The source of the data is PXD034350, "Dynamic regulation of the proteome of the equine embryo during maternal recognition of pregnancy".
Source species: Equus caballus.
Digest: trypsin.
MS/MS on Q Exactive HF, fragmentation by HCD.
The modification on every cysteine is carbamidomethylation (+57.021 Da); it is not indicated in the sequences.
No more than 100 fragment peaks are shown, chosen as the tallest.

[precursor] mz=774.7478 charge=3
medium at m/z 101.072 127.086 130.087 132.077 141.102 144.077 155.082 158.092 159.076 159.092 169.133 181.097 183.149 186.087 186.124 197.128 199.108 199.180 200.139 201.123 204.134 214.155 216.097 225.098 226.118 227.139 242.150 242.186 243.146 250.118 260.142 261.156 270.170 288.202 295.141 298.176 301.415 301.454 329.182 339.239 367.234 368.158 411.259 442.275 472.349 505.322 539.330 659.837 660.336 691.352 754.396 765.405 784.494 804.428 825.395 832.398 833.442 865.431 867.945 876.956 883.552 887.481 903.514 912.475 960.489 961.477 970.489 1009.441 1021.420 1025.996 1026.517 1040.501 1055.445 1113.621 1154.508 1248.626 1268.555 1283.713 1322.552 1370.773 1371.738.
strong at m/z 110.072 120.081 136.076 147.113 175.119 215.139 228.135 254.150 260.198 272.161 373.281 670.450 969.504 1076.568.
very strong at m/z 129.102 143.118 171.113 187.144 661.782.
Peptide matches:
- AVTINASASHSGLDDVNPTVLLK | 99%
Monoisotopic mass: 2321.2227 Da; Share of listed intensity explained: 58%; Backbone bonds with an ion: 17 of 22; Source protein: Prostaglandin G/H synthase 2 (PTGS2, O19183); Protein's organism: Equus caballus; Residues whose order the peaks leave open: A1-V2, A8-S9, G12-L13, P18-T19
Annotation: immonium H at 110.07; y1-H2O at 129.10; y1-NH3 at 130.09; a2 at 143.12; y1 at 147.11; internal NA-CO at 158.09; internal AS at 159.08; b2 at 171.11; internal PT-H2O at 181.10; internal NA at 186.09; y3^2 at 187.14; internal TI-H2O at 197.13; internal PT at 199.11; internal IN-CO at 200.14; internal VT at 201.12; internal TI at 215.14; internal SH at 225.10; internal IN at 228.14; y2-H2O at 242.19; b3-H2O at 254.15; y2 at 260.20; b3 at 272.16; internal PTV at 298.18; internal TIN at 329.18; b4-H2O at 367.23; y3 at 373.28; internal PTVL at 411.26; y8^2 at 442.28; y4 at 472.35; y6 at 670.45; y14^2 at 754.40; y7 at 784.49; y16^2 at 833.44; y17-H2O^2 at 867.95; y17^2 at 876.96; y8 at 883.55; y18^2 at 912.48; y19-H2O^2 at 960.49; y19^2 at 969.50; y21^2 at 1076.57; y10 at 1113.62; y12 at 1283.71; y13 at 1370.77